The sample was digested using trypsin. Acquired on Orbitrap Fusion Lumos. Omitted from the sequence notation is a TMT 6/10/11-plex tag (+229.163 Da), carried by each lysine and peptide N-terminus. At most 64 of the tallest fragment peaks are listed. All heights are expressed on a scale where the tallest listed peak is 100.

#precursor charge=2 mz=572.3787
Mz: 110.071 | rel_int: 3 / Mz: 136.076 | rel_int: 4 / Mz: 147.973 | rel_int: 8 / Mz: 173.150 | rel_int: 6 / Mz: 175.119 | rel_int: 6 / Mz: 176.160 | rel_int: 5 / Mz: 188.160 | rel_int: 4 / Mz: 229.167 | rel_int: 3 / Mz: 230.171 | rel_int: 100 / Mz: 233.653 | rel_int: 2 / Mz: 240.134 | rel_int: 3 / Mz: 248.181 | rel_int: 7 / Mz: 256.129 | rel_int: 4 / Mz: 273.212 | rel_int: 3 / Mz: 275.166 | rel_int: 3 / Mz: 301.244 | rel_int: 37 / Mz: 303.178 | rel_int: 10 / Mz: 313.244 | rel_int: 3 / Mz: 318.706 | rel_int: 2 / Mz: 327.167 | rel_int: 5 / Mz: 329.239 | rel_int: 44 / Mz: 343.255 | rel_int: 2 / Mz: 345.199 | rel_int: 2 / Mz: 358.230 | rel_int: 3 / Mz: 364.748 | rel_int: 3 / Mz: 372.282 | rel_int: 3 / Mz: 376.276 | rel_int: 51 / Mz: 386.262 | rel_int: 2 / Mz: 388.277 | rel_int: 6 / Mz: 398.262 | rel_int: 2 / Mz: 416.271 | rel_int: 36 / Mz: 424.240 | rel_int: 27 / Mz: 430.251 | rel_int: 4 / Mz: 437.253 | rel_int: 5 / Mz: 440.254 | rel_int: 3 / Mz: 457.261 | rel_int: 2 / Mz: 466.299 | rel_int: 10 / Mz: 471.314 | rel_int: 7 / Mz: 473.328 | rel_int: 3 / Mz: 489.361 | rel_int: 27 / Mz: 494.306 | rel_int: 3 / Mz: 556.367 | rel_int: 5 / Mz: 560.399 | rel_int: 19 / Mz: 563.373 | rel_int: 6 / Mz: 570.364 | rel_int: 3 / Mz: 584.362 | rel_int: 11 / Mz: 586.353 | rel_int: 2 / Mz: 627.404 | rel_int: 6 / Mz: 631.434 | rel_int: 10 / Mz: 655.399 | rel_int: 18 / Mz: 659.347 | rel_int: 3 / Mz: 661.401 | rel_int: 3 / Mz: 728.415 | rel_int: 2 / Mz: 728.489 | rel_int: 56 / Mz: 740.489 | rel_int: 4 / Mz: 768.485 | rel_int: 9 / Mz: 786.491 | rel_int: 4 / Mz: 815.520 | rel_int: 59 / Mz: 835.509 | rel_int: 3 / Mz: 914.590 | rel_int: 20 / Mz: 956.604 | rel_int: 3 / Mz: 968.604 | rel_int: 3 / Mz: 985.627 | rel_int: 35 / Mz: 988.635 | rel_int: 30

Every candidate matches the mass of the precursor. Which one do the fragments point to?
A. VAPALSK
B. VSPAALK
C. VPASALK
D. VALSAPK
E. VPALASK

B = VSPAALK. Series b and y, matched ions: 4 for A, 12 for B, 8 for C, 5 for D and 4 for E.

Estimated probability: 99%
Fragment annotation:
230.171 cleaved tag
240.134 int(PAA)
256.129 int(SPA)
301.244 a1
327.167 int(SPAA)
329.239 b1
364.748 y5 2+
376.276 y1
388.277 a2
398.262 b2-H2O
416.271 b2
489.361 y2
556.367 a4
560.399 y3
563.373 precursor-H2O 2+
584.362 b4
627.404 a5
631.434 y4
655.399 b5
728.489 y5
740.489 a6
768.485 b6
815.520 y6